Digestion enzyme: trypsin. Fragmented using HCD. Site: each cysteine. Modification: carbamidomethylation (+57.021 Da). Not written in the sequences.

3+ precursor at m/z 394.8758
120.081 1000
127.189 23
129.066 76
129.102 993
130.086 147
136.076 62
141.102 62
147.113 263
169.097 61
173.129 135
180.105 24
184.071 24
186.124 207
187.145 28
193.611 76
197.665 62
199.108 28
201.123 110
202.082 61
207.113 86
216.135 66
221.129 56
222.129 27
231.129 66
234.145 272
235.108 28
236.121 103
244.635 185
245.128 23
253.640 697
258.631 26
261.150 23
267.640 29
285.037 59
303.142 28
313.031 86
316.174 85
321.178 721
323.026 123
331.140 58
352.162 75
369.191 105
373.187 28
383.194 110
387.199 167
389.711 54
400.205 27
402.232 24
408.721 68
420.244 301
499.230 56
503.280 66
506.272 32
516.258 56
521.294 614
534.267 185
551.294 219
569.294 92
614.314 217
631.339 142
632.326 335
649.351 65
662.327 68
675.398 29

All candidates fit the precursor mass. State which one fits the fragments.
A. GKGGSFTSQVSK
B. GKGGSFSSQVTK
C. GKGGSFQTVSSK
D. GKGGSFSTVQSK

GKGGSFQTVSSK, choice C. How many b and y ions match? 7 for A, 6 for B, 12 for C and 7 for D.

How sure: firm
Peak identities:
- 120.081: imm F
- 129.102: y1-H2O
- 130.086: y1-NH3
- 147.113: y1
- 169.097: b2-NH3
- 173.129: TV-CO internal
- 184.071: GGS-H2O internal
- 186.124: b2
- 201.123: TV internal
- 202.082: GGS internal
- 207.113: SF-CO internal
- 216.135: y2-H2O
- 234.145: y2
- 235.108: SF internal
- 258.631: b6-H2O++
- 261.150: y5++
- 267.640: b6++
- 316.174: y6-H2O++
- 321.178: y3
- 369.191: b5-H2O
- 373.187: b8-H2O++
- 387.199: b5
- 389.711: y7-H2O++
- 402.232: y4-H2O
- 420.244: y4
- 503.280: y5-H2O
- 506.272: a6
- 516.258: b6-H2O
- 521.294: y5
- 534.267: b6
- 631.339: y6-H2O
- 632.326: y6-NH3
- 649.351: y6
- 662.327: b7